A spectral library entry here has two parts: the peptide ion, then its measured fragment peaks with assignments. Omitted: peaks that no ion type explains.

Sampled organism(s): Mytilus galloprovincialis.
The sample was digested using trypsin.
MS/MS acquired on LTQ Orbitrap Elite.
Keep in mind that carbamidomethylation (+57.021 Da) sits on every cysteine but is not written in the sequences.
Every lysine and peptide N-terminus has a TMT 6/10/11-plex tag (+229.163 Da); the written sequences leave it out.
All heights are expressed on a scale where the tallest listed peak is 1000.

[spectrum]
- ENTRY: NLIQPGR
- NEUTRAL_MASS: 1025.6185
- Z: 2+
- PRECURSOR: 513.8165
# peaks
<101.071, 46> Q immonium;
<112.087, 59> R-NH3 immonium;
<158.093, 126> y1-NH3;
<175.119, 510> y1;
<215.114, 55> y2-NH3;
<230.170, 1000> intact tag;
<312.167, 252> y3-NH3;
<316.218, 70> a1;
<329.193, 189> y3;
<344.213, 315> b1;
<429.302, 166> a2;
<457.255, 44> y4;
<457.297, 480> b2;
<542.384, 41> a3;
<570.336, 70> y5;
<570.380, 416> b3;
<683.417, 77> y6;
<698.442, 176> b4;
<1026.632, 380> prec
Confidence: strong

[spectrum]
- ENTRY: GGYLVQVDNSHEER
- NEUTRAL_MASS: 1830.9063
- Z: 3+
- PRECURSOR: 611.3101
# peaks
<101.071, 180> Q immonium;
<110.071, 320> H immonium;
<230.171, 374> intact tag;
<304.162, 175> y2;
<479.282, 279> a3;
<507.277, 871> b3;
<592.366, 341> a4;
<620.361, 1000> b4;
<640.265, 141> y5-NH3;
<654.317, 203> y11-H2O^2;
<719.432, 377> b5;
<771.336, 161> y6;
<886.365, 558> y7;
<985.436, 259> y8
Confidence: very strong

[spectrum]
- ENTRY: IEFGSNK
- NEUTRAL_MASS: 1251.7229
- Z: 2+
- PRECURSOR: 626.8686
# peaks
<102.055, 27> E immonium;
<120.081, 87> F immonium;
<230.170, 1000> intact tag;
<315.259, 272> a1;
<343.253, 123> b1;
<376.276, 149> y1;
<444.301, 91> a2;
<472.296, 297> b2;
<490.320, 51> y2;
<577.352, 68> y3;
<591.369, 55> a3;
<619.367, 51> b3;
<634.372, 221> y4;
<676.385, 64> b4;
<735.425, 27> a5;
<763.420, 80> b5;
<781.440, 188> y5;
<860.439, 27> b6-NH3;
<877.462, 66> b6;
<892.466, 39> y6-H2O;
<910.482, 268> y6
Confidence: very strong

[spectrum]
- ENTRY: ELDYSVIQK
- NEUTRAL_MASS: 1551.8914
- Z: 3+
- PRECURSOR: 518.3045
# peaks
<136.075, 243> Y immonium;
<230.170, 313> intact tag;
<359.214, 68> b1;
<376.276, 284> y1;
<472.297, 51> b2;
<487.308, 161> y2-NH3;
<504.333, 761> y2;
<587.323, 1000> b3;
<617.416, 397> y3;
<750.385, 430> b4;
<809.423, 174> a5;
<819.407, 540> b5-H2O;
<837.418, 866> b5;
<936.486, 193> b6
Confidence: very strong